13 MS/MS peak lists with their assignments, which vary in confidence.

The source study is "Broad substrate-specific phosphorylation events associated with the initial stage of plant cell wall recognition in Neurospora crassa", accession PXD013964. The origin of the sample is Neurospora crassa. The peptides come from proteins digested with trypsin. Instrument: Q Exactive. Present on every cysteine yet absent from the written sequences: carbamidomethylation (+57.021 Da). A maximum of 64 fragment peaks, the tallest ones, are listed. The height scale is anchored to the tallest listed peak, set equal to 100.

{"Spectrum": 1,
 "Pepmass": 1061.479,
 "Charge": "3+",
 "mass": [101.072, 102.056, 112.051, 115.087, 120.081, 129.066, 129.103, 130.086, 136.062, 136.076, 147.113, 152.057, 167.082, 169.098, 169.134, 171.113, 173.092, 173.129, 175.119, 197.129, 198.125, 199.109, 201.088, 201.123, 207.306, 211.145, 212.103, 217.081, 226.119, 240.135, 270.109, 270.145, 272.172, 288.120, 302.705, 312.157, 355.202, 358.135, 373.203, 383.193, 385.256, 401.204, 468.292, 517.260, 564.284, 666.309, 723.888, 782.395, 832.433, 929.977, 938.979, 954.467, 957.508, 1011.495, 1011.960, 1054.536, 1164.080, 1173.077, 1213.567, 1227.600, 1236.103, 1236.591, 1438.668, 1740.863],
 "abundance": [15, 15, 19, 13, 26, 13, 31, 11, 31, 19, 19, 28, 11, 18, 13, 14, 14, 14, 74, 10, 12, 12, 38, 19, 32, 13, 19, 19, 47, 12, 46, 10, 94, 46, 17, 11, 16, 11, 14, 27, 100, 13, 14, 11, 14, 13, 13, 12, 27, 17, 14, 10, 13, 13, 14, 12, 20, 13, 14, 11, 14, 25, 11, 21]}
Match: AESLLGS(ph)PTSGGS(ph)PVSLSPRPSSSVSGSYGGR with an M+2 precursor
Certainty: unlikely
Could also be: AESLLGS(ph)PTSGGSPVSLSPRPSSS(ph)VSGSYGGR with an M+2 precursor (unlikely); AESLLGS(ph)PTSGGSPVSLS(ph)PRPSSSVSGSYGGR with an M+2 precursor (unlikely)
Positional isomers that this scan does not fully resolve.
Neutral mass: 3181.415 Da (M+2 peak)
Identified fragments (first sequence): 175.119: y1, 270.109: b3-H2O, 288.120: b3, 201.088: b2, 383.193: b4-H2O, 136.076: imm Y, 929.977: y19-H2O 2+, 102.056: imm E, 1011.960: b20-H2O 2+, 938.979: y19 2+, 173.092: a2, 1213.567: y25-NH3 2+, 401.204: b4, 1173.077: y25-H3PO4 2+, 1438.668: y29-NH3 2+

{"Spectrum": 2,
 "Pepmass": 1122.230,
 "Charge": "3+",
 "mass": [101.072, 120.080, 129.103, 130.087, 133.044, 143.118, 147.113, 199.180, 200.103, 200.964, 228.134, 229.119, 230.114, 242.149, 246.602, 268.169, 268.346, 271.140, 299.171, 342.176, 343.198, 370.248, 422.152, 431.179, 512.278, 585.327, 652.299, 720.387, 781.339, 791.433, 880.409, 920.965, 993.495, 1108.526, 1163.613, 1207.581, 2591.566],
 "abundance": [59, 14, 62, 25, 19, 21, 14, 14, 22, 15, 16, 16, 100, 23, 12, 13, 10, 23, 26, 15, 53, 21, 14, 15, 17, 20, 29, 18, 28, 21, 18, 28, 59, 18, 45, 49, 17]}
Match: TQIIELSGSVEAACALGVADGIVDLVESGETMK with an M+2 precursor
Certainty: probable
Modifications: only the fixed ones
Neutral mass: 3363.668 Da (M+2 peak)
Identified fragments: 230.114: b2, 129.103: y1-H2O, 993.495: y9, 101.072: imm Q, 343.198: b3, 1207.581: y11, 652.299: y6, 781.339: y7, 130.087: y1-NH3, 242.149: internal QI, 585.327: b5, 133.044: imm C(cam), 880.409: y8, 1108.526: y10, 228.134: internal GVA, 229.119: internal VE, 147.113: y1

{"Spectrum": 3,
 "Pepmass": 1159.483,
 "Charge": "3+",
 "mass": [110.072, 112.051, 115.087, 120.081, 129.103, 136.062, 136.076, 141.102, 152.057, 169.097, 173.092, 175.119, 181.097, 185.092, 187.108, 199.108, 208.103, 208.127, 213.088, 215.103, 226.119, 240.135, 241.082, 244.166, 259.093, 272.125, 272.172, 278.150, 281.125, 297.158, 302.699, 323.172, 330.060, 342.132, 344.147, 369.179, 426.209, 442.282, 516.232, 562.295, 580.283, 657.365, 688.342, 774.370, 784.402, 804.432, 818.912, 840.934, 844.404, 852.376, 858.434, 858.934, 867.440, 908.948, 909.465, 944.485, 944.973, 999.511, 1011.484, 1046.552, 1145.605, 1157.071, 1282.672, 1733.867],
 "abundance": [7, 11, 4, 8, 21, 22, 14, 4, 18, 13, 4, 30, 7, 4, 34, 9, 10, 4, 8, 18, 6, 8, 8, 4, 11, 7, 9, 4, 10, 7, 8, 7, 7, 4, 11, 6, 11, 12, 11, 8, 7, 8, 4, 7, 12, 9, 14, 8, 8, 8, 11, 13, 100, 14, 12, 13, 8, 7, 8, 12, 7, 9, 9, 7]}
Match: DVEETS(ph)QVNS(ph)LEAT(ph)PPQEHVNQFSQGPLR
Certainty: unlikely
Could also be: DVEET(ph)S(ph)QVNSLEAT(ph)PPQEHVNQFSQGPLR (unlikely); DVEET(ph)SQVNS(ph)LEAT(ph)PPQEHVNQFSQGPLR (unlikely)
Positional isomers that this scan does not fully resolve.
Neutral mass: 3475.427 Da
Identified fragments (first sequence): 867.440: y15 2+, 187.108: a2, 175.119: y1, 215.103: b2, 818.912: y14 2+, 908.948: y16-H3PO4 2+, 858.934: y15-NH3 2+, 944.485: y17-H3PO4 2+, 1046.552: y9, 442.282: y4, 344.147: b3, 259.093: internal EE, 858.434: y15-H2O 2+, 1282.672: y11, 804.432: y7, 657.365: y6, 120.081: imm F, 241.082: internal EE-H2O, 110.072: imm H, 1145.605: y10, 323.172: internal PPQ, 1733.867: y15, 226.119: internal PQ, 688.342: internal PPQEHV

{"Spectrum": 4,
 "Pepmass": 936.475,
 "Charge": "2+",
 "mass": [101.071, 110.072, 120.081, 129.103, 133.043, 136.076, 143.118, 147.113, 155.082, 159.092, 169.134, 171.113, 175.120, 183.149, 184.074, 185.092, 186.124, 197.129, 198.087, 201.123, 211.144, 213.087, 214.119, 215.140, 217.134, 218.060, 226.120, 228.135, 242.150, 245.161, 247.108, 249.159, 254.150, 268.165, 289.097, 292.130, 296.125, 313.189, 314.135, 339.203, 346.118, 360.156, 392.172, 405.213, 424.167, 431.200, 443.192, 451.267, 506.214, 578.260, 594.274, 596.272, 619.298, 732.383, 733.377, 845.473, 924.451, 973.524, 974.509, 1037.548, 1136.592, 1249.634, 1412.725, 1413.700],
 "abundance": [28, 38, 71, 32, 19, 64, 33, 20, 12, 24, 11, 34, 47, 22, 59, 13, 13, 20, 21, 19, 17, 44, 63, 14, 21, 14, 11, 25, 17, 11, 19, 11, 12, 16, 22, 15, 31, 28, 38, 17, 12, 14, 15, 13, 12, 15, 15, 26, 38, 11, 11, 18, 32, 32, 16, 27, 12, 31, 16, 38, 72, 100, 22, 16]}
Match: GIGCAYIYQILLNGCR with an M+1 precursor
Certainty: confident
Modifications: only the fixed ones
Neutral mass: 1870.935 Da (M+1 peak)
Identified fragments: 1136.592: y9, 136.076: imm Y, 175.120: y1, 506.214: y4, 171.113: b2, 143.118: a2, 619.298: y5, 732.383: y6, 973.524: y8, 101.071: imm Q, 845.473: y7, 228.135: b3, 289.097: internal GCA, 1412.725: y11, 133.043: imm C(cam), 392.172: y3, 405.213: internal IYQ

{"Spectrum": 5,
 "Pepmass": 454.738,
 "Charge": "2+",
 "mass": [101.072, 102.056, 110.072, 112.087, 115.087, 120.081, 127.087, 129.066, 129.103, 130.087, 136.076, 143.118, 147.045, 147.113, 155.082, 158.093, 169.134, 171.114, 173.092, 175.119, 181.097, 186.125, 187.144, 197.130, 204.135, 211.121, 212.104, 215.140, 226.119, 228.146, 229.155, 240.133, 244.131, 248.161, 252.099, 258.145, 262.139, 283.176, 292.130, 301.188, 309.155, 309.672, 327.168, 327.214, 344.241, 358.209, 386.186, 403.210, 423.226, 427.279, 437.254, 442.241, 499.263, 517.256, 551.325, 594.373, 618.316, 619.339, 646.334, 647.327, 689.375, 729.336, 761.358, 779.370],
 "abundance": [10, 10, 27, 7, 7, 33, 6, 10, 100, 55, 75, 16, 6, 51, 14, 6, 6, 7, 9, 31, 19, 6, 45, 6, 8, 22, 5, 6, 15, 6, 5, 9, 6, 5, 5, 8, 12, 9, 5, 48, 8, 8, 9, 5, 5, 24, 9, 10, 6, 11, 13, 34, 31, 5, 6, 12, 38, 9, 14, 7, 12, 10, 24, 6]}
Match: ARVDGFDK with an M+1 precursor
Certainty: confident
Modifications: none
Neutral mass: 907.461 Da (M+1 peak)
Identified fragments: 129.103: y1-H2O, 130.087: y1-NH3, 147.113: y1, 442.241: b4, 120.081: imm F, 499.263: b5, 761.358: b7, 211.121: b2-NH3, 646.334: b6, 262.139: y2, 112.087: imm R-NH3, 244.131: y2-H2O, 228.146: b2, 327.214: b3

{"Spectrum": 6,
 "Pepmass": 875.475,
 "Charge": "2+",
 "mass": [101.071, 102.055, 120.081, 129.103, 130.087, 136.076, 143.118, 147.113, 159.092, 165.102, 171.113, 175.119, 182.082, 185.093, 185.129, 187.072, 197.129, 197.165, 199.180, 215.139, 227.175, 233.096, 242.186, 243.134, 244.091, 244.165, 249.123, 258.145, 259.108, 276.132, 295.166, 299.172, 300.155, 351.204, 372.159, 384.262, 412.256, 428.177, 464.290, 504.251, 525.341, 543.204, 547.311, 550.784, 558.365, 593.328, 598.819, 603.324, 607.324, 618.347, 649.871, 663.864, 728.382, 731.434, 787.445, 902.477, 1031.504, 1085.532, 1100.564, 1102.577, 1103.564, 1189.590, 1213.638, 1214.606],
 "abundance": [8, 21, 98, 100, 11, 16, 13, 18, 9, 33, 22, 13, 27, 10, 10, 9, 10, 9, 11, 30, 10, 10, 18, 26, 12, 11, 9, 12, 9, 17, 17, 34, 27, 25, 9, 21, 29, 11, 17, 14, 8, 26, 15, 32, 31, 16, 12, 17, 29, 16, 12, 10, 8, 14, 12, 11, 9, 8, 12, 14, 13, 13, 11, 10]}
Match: KLTSKPSNEDLLEIY
Certainty: confident
Modifications: none
Neutral mass: 1748.935 Da
Identified fragments: 550.784: b10 2+, 558.365: b5, 412.256: b4-H2O, 607.324: b11 2+, 182.082: y1, 543.204: internal PSNED, 102.055: imm E, 242.186: b2, 295.166: y2, 136.076: imm Y, 1100.564: b10, 598.819: b11-NH3 2+, 1213.638: b11, 428.177: internal PSNE, 663.864: b12 2+, 728.382: b13 2+

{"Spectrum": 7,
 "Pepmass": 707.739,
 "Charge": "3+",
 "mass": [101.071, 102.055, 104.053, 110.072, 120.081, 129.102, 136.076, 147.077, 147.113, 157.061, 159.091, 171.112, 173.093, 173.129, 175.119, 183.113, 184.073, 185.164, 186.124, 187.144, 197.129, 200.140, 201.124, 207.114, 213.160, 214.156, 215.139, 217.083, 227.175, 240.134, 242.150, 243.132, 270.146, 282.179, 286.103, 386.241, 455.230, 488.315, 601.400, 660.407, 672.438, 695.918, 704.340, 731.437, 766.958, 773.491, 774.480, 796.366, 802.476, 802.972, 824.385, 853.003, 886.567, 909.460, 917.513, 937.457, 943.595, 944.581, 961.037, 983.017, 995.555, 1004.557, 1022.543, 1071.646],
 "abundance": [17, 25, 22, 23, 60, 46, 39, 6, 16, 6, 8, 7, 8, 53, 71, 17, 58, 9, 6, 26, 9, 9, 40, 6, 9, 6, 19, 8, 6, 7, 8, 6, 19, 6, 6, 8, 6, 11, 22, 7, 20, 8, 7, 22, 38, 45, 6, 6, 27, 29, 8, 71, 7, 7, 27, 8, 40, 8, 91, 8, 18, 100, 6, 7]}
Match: unidentified
Neutral mass: 2120.195 Da

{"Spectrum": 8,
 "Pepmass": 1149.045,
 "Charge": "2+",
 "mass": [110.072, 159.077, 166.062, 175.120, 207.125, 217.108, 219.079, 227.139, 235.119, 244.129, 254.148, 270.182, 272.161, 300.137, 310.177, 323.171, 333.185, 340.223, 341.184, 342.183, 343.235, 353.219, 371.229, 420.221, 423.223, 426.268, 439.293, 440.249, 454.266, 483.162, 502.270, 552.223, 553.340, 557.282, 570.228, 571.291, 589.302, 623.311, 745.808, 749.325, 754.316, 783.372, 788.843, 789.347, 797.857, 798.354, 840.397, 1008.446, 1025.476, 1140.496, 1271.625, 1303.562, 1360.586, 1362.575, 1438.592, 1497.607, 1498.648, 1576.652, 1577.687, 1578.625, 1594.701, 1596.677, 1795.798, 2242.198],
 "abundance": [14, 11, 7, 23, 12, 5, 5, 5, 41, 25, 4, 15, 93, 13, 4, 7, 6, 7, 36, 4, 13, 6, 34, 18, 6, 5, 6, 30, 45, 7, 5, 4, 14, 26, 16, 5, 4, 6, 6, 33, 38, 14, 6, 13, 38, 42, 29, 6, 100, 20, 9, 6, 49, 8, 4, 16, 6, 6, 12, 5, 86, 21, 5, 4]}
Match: TGLVMSLPHGYDGQGPEHSSAR with an M+1 precursor
Certainty: confident
Modifications: none
Neutral mass: 2296.075 Da (M+1 peak)
Identified fragments: 1025.476: y10, 272.161: b3, 1594.701: y15, 1360.586: y13, 798.354: y15 2+ 13C, 235.119: internal PH, 797.857: y15 2+, 371.229: b4, 749.325: y14 2+, 840.397: y8, 557.282: y5, 175.120: y1, 1140.496: y11, 420.221: y4, 570.228: internal PHGYD, 270.182: internal GLV, 783.372: y7, 110.072: imm H, 789.347: y15-NH3 2+, 343.235: a4, 1577.687: y15-NH3, 207.125: internal PH-CO, 159.077: b2, 1271.625: b12, 788.843: y15-H2O 2+, 333.185: y3, 1303.562: y12, 353.219: b4-H2O, 1008.446: y10-NH3, 502.270: b5, 219.079: internal MS, 571.291: b6-H2O, 589.302: b6, 254.148: b3-H2O

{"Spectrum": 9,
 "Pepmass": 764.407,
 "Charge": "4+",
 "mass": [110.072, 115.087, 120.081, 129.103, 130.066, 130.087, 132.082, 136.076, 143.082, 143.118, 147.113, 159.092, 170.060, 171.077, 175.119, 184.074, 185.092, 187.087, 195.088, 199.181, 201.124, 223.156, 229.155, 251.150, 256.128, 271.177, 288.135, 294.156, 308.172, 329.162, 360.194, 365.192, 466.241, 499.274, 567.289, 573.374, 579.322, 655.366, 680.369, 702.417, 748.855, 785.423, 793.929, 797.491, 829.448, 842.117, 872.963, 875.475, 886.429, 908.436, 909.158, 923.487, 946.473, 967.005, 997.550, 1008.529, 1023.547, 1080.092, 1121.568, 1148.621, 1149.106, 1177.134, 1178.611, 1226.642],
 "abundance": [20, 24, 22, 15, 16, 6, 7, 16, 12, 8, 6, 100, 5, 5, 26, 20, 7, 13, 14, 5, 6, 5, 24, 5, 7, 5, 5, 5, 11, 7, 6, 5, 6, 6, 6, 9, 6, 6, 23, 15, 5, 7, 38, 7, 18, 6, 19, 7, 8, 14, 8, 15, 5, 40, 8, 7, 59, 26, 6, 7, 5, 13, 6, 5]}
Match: AAWTTAVGHILSTSAGGIGLSREDEATLIR with an M+1 precursor
Certainty: confident
Modifications: none
Neutral mass: 3053.599 Da (M+1 peak)
Identified fragments: 159.092: imm W, 1023.547: y20 2+, 967.005: y19 2+, 793.929: y15 2+, 175.119: y1, 1080.092: y21 2+, 115.087: a2, 680.369: y12 2+, 110.072: imm H, 872.963: y17 2+, 829.448: y16 2+, 923.487: y18 2+, 702.417: y6, 195.088: internal GH, 1177.134: y23 2+, 143.082: b2, 308.172: internal GHI, 573.374: y5, 909.158: y27 3+, 785.423: y15-NH3 2+, 1008.529: b10, 329.162: b3, 875.475: y26 3+, 1148.621: y22 2+, 201.124: internal LS, 288.135: internal WT, 365.192: internal AVGH, 251.150: internal HI, 223.156: internal HI-CO, 294.156: internal VGH, 271.177: y2-NH3

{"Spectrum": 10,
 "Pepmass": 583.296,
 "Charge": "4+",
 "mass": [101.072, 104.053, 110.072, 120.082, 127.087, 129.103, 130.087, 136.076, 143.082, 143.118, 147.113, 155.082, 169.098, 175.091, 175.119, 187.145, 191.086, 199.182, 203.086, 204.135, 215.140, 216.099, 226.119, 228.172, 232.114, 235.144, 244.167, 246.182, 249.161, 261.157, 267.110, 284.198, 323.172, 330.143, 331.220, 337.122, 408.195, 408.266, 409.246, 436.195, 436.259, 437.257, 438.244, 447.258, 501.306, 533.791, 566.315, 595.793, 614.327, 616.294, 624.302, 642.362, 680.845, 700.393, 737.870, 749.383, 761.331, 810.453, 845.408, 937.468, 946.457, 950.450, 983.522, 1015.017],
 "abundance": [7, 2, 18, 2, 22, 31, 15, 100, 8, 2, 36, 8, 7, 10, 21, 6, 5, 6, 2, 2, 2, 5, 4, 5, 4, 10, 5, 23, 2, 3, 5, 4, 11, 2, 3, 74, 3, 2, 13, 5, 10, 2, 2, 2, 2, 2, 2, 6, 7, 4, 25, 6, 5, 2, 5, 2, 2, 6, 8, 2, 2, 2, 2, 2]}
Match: AMPGPAISQNIGGEEGTKEERR with an M+3 precursor
Certainty: probable
Modifications: none
Neutral mass: 2329.155 Da (M+3 peak)
Identified fragments: 624.302: y11 2+, 175.119: y1, 175.091: a2, 845.408: y15 2+, 101.072: imm Q, 595.793: y10 2+, 737.870: y13 2+, 680.845: y12 2+, 436.195: b5-H2O, 331.220: y2, 104.053: imm M, 950.450: b10-NH3, 937.468: y17 2+, 203.086: b2, 438.244: y7 2+

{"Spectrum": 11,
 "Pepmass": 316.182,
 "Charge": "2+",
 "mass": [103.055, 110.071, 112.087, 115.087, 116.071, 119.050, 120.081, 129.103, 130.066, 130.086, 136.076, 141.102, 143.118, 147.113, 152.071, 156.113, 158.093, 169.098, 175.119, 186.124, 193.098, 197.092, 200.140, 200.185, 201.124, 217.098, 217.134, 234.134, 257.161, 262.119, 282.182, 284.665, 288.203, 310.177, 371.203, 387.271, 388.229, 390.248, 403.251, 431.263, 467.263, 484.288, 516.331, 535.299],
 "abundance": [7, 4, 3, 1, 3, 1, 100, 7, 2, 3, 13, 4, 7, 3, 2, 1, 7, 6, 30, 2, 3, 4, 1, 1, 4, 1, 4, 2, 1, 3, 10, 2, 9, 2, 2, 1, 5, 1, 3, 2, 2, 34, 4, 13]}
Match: K(me)GGGGGGK
Certainty: possible
Neutral mass: 630.349 Da
Identified fragments: 129.103: y1-H2O, 147.113: y1, 130.086: y1-NH3, 371.203: b5, 186.124: y2-H2O, 200.140: b2, 257.161: b3

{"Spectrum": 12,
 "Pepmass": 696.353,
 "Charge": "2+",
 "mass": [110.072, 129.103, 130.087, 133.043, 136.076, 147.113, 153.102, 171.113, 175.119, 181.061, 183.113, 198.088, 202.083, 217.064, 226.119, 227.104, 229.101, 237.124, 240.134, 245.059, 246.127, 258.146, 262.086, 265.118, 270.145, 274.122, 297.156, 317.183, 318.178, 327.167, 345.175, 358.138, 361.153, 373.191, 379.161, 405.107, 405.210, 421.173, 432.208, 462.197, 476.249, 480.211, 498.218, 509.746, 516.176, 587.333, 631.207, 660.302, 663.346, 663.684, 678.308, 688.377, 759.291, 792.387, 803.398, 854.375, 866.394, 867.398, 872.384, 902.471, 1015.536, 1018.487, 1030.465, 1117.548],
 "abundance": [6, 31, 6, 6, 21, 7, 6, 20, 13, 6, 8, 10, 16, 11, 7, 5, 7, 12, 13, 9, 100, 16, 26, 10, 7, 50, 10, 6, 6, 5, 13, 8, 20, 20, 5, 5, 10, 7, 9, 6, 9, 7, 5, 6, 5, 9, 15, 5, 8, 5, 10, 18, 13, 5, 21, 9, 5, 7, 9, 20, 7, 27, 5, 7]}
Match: SNSSLVDTGGAINR with an M+1 precursor
Certainty: probable
Modifications: none
Neutral mass: 1390.691 Da (M+1 peak)
Identified fragments: 803.398: y8, 902.471: y9, 688.377: y7, 202.083: b2, 175.119: y1, 587.333: y6, 358.138: b4-H2O

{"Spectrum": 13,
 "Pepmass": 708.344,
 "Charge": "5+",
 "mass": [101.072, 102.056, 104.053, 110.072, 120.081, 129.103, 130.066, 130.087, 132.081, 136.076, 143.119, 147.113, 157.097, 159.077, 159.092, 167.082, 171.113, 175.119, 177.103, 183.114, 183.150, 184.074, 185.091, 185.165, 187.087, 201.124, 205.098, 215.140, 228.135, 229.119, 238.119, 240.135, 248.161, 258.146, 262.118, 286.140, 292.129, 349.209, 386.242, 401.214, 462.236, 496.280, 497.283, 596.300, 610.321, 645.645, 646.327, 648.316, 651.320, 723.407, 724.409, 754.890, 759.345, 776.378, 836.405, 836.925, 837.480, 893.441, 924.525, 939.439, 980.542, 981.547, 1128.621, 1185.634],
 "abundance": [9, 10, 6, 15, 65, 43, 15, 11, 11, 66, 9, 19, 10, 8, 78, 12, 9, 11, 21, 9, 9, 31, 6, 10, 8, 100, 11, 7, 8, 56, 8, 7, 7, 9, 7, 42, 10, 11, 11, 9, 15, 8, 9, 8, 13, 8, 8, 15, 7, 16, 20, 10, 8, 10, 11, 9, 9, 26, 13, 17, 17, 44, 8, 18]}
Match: KVIQSFEHPHFSAYNPSAVEAAWYQWWEK with an M+2 precursor
Certainty: probable
Modifications: none
Neutral mass: 3536.684 Da (M+2 peak)
Identified fragments: 159.092: imm W, 136.076: imm Y, 120.081: imm F, 129.103: y1-H2O, 893.441: b15 2+, 147.113: y1, 939.439: y6, 462.236: y3, 130.066: y2-NH3 2+, 110.072: imm H, 648.316: y4, 130.087: y1-NH3, 776.378: y5, 754.890: b13 2+, 102.056: imm E, 258.146: y2-H2O, 101.072: imm Q, 759.345: y5-NH3